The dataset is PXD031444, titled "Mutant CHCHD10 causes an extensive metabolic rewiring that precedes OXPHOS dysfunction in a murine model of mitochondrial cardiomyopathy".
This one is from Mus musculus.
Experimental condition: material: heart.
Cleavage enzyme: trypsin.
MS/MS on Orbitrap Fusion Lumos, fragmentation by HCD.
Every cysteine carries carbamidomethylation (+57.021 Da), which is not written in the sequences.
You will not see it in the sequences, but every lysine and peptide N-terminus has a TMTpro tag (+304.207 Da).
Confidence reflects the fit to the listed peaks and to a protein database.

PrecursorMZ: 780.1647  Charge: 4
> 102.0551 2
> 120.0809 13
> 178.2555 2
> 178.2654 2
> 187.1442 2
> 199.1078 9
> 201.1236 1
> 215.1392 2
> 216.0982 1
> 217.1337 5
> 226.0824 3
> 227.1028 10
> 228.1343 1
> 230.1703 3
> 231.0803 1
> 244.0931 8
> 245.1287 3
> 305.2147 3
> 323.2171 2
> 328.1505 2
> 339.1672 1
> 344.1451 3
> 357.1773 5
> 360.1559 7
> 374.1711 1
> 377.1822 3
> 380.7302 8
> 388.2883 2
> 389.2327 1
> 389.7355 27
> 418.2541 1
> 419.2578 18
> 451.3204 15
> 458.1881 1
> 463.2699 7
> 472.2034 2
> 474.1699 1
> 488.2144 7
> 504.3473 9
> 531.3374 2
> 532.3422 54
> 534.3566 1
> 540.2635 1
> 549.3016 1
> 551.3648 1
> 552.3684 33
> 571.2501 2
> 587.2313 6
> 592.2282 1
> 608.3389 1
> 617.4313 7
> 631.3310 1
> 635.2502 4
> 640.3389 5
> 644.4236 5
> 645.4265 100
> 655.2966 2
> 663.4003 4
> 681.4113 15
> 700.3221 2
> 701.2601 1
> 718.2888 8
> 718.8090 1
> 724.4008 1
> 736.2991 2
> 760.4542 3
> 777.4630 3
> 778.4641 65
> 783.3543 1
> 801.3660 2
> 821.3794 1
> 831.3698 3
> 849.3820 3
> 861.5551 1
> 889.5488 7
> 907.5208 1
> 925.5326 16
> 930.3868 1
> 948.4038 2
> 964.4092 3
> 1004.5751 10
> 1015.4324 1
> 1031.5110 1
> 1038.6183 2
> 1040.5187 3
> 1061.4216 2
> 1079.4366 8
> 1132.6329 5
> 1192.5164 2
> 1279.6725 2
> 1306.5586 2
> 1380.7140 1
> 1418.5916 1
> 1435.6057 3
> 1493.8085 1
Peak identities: imm(E) 102.06, imm(F) 120.08, int TI-CO 187.14, int PE-CO 199.11, int TI 215.14, int DQ-CO 216.10, int PF-CO 217.13, int PE 227.10, int LN 228.13, int DQ 244.09, int PF 245.13, intact tag 305.21, int PET 328.15, int LNE-H2O 339.17, int IDD 344.15, int LNE 357.18, int PFD 360.16, int FPE 374.17, y(4)-H2O++ 380.73, y(4)++ 389.74, b(1) 419.26, y(1) 451.32, int DDLN 458.19, y(5)++ 463.27, int DLNE 472.20, int PFDQ 488.21, a(2) 504.35, b(2) 532.34, y(2)-H2O 534.36, y(2) 552.37, a(3) 617.43, int PFDQM[Oxidation] 635.25, b(3) 645.43, y(3)-H2O 663.40, y(3) 681.41, int PFDQM[Oxidation]T 736.30, y(4)-H2O 760.45, y(4) 778.46, a(5) 861.56, b(5) 889.55, y(5)-H2O 907.52, y(5) 925.53, b(6) 1004.58, y(6) 1038.62, b(7) 1132.63, b(8) 1279.67, b(9) 1380.71, b(10) 1493.81
Call: NIIPFDQM[Oxidation]TIDDLNEIFPETK
Confidence: secure, 99%
Modifications: oxidation on M8 | Elemental formula: C128[13C]14H223N27[15N]4O44S | Mass error: +1.9 ppm | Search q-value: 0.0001 | Source protein: ATP synthase peripheral stalk subunit d, mitochondrial (Atp5pd, Q9DCX2) | Position in protein: 124-144 | Taxon: Mus musculus | Precursor neutral mass: 3116.630 Da